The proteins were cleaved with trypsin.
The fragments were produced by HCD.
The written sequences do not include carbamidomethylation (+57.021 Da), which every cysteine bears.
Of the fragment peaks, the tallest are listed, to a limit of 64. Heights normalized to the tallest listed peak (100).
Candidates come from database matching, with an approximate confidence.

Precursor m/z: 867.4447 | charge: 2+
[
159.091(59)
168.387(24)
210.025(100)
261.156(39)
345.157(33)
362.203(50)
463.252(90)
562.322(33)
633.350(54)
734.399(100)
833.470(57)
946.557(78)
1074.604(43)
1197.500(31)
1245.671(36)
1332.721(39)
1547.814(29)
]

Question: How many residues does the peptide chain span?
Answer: 17 amino acid residues.

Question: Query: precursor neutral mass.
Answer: Multiplying (m/z − 1.00728) by 2 gives a neutral mass of 1732.875 Da.

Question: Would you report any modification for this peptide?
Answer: None.

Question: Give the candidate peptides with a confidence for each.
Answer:
1. WGTGSGNQLVTAVTTNK: 99%

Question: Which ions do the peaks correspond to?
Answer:
- immonium W, 159.091
- y2, 261.156
- b3, 345.157
- y3, 362.203
- y4, 463.252
- y5, 562.322
- y6, 633.350
- y7, 734.399
- y8, 833.470
- y9, 946.557
- y10, 1074.604
- y12, 1245.671
- y13, 1332.721
- y16, 1547.814